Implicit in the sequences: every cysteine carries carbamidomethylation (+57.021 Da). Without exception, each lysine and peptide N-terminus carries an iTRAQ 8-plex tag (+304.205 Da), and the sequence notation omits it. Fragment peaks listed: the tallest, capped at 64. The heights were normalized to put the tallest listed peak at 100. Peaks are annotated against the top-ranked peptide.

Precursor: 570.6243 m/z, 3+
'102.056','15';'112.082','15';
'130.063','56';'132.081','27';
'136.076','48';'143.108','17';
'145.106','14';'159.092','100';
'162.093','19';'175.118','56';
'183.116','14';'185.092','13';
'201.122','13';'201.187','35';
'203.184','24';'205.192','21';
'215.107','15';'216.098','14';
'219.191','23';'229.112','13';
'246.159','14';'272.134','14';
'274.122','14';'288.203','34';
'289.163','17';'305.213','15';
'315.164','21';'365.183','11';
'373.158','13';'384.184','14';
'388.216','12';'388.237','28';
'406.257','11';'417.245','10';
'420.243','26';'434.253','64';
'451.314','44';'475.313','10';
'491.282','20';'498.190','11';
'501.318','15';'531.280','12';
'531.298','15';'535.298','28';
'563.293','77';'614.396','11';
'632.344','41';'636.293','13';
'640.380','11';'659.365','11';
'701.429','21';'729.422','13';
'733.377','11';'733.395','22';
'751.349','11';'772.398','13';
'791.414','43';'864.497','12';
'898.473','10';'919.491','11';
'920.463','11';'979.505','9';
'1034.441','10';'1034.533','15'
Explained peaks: [(175.118, "y1+"), (288.203, "y2+"), (417.245, "y3+"), (531.280, "y4+"), (632.344, "y5+"), (733.377, "y6+"), (434.253, "b1+"), (563.293, "b2+"), (791.414, "b4+"), (406.257, "a1+"), (535.298, "a2+"), (159.092, "imm. W"), (305.213, "whole tag")]
Hits: {"EELDWTTNELR": "50%", "EEIDWTTNELR": "50%"}
I/L variants: identical fragment masses.

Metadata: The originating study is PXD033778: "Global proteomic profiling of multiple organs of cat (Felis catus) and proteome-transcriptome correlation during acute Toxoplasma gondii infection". Derived from Felis catus. The sample: time: 7 days post-infection. Protease for the digest: trypsin. The instrument in this experiment was TripleTOF 5600.